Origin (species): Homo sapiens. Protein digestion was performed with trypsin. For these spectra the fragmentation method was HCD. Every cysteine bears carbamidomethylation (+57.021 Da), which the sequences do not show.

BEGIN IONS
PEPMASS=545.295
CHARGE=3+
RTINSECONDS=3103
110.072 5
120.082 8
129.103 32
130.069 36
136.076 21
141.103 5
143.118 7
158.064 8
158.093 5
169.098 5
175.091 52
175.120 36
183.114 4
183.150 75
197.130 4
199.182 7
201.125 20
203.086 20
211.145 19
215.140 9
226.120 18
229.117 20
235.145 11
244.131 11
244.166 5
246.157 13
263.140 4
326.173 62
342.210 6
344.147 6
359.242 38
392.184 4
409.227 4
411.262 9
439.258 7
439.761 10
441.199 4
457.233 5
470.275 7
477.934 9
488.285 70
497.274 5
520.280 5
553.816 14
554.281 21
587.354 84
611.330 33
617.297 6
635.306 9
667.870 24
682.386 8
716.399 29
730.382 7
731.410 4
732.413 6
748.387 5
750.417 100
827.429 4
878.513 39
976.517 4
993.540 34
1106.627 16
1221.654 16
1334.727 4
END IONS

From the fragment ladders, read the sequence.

With m/z 545.295 and charge 3+, the precursor has a neutral mass of 1632.863 Da.

y series, read from the C-terminus, starting from water plus a proton (19.018):
y1 175.120: +156.102 = R
y2 246.157: +71.037 = A
y3 359.242: +113.085 = L/I
y4 488.285: +129.043 = E
y5 587.354: +99.069 = V
y6 750.417: +163.063 = Y
y7 878.513: +128.096 = K
y8 993.540: +115.027 = D
y9 1106.627: +113.087 = L/I
y10 1221.654: +115.027 = D
y11 1334.727: +113.073 = L/I
The gap from the last y ion to the whole peptide (MH+) is 299.14, which corresponds to perhaps L/I + W (order unknown)

These steps get as far as [299.14]LDLDKYVELAR, leaving the gaps open. L stands for leucine or isoleucine, which have the same mass.

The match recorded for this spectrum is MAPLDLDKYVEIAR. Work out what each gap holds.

Gap 299.14 -> MAP (299.130)
Its calculated mass is 1632.855 Da, and the precursor gives 1632.863.

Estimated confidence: 99%
What each peak is:
175.120	y1
246.157	y2
359.242	y3
488.285	y4
587.354	y5
750.417	y6
878.513	y7
439.761	y7²⁺
993.540	y8
497.274	y8²⁺
1106.627	y9
553.816	y9²⁺
1221.654	y10
611.330	y10²⁺
1334.727	y11
667.870	y11²⁺
716.399	y12²⁺
477.934	y12³⁺
203.086	b2
730.382	b13²⁺
158.093	y1-NH3
470.275	y4-H2O
732.413	y6-H2O
976.517	y8-NH3
175.091	a2
141.103	internal-AP-CO
169.098	internal-AP
183.150	internal-PL-CO
201.125	internal-LD-CO
211.145	internal-PL
229.117	internal-LD
235.145	internal-YV-CO
244.131	internal-DK
263.140	internal-YV
326.173	internal-PLD
344.147	internal-DLD
392.184	internal-YVE
439.258	internal-PLDL
457.233	internal-LDLD
520.280	internal-LDKY
554.281	internal-PLDLD
136.076	Y immonium